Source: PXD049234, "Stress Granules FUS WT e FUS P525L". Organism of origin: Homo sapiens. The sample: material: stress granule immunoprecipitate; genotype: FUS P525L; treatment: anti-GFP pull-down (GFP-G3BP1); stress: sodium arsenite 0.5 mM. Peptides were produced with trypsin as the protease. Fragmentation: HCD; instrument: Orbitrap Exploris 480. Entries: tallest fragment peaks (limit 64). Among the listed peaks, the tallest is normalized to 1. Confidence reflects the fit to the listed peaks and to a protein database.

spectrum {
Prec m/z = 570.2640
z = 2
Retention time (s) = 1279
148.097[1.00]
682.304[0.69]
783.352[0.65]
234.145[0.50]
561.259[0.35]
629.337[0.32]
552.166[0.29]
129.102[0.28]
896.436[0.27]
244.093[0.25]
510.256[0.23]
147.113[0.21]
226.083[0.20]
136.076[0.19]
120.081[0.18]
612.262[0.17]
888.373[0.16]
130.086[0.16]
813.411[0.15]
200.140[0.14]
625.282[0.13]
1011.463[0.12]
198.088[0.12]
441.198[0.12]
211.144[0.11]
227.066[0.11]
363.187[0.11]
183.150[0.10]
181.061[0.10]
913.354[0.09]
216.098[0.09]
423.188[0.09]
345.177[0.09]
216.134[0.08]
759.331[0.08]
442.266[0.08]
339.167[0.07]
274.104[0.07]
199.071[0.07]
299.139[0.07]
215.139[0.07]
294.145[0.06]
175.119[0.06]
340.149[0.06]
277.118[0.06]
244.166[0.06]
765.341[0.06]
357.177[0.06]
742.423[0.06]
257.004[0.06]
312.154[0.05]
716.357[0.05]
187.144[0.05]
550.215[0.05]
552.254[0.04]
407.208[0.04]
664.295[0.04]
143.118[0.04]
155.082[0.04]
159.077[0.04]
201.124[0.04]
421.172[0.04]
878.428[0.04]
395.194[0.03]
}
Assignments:
y6	682.304
y7	783.352
y2	234.145
precursor-H2O++	561.259
y1-H2O	129.102
y8	896.436
b2	244.093
y4	510.256
y1	147.113
b2-H2O	226.083
immonium F	120.081
b6-H2O	612.262
b8-H2O	888.373
y1-NH3	130.086
y5	625.282
y9	1011.463
b4-NH3	441.198
b2-NH3	227.066
y3	363.187
a2	216.098
y3-H2O	345.177
y2-H2O	216.134
b7-H2O	759.331
b3-H2O	339.167
TGD internal	274.104
LT internal	215.139
b3-NH3	340.149
FE internal	277.118
y7-H2O	765.341
b3	357.177
LT-CO internal	187.144
y6-H2O	664.295
TG internal	159.077
TGDF internal	421.172
y8-H2O	878.428
Suggested sequence: QDLTGDFESK - very strong, 99%
Modified residues: none | Theoretical neutral mass: 1138.5142 Da | Error: -0.7 ppm | Backbone bonds with an ion: 9 of 9 | Protein: TBC1 domain family member 31 (TBC1D31, Q96DN5) | Species: Homo sapiens | Observed mass: 1138.513 Da